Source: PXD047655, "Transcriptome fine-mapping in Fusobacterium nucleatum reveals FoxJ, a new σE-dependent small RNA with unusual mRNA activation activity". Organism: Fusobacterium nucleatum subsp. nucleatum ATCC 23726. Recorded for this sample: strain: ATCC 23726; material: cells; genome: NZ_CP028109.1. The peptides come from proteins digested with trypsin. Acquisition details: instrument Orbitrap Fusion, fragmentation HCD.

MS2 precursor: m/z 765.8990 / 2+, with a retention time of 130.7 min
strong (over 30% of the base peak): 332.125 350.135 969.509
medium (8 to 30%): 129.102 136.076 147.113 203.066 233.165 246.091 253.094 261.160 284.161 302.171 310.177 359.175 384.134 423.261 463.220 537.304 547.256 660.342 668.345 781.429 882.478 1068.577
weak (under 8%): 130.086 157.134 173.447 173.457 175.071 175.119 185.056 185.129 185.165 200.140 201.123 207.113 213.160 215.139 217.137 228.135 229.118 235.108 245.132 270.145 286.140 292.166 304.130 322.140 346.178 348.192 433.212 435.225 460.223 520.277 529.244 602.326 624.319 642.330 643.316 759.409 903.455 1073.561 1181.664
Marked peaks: y(1)-H2O at 129.102, y(1)-NH3 at 130.086, Y immonium at 136.076, y(1) at 147.113, a(2) at 175.071, b(2)-H2O at 185.056, int. LV-CO at 185.165, int. NI-CO at 200.140, b(2) at 203.066, int. SF-CO at 207.113, int. LV at 213.160, int. TL at 215.139, int. LM-CO at 217.137, int. NI at 228.135, int. FL-CO at 233.165, int. SF at 235.108, int. LM at 245.132, int. MN at 246.091, int. FL at 261.160, int. STL-H2O at 284.161, y(2)-H2O at 292.166, int. STL at 302.171, y(2) at 310.177, a(3) at 322.140, b(3)-H2O at 332.125, int. TLM at 346.178, int. SFL at 348.192, b(3) at 350.135, int. LMN at 359.175, y(3) at 423.261, int. STLM at 433.212, a(4) at 435.225, int. TLMN at 460.223, b(4) at 463.220, y(4)-NH3 at 520.277, y(4) at 537.304, y(5) at 668.345, y(6) at 781.429, y(7) at 882.478, y(8) at 969.509, y(9) at 1068.577, y(10) at 1181.664
Leading candidate: DSFLVSTLMNIYK, almost certain
Modifications: none; Calculated mass: 1529.7800 Da; Share of listed intensity explained: 82%; Backbone bonds with an ion: 11 of 12; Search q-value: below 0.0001; Protein: Putative dipeptidase (pepD2, D5RFX7); Residues: 373-385; Organism: Fusobacterium nucleatum; Stretches of unproven order: D1-S2
Likely also present: DHMILDALTDAYHNIHMGITAENIAER, 4+, precursor 766.87. Ions: y(1) at 175.119, b(2) at 253.094, b(3) at 384.134, y(5) at 602.326, y(8) at 903.455, y(10) at 1073.561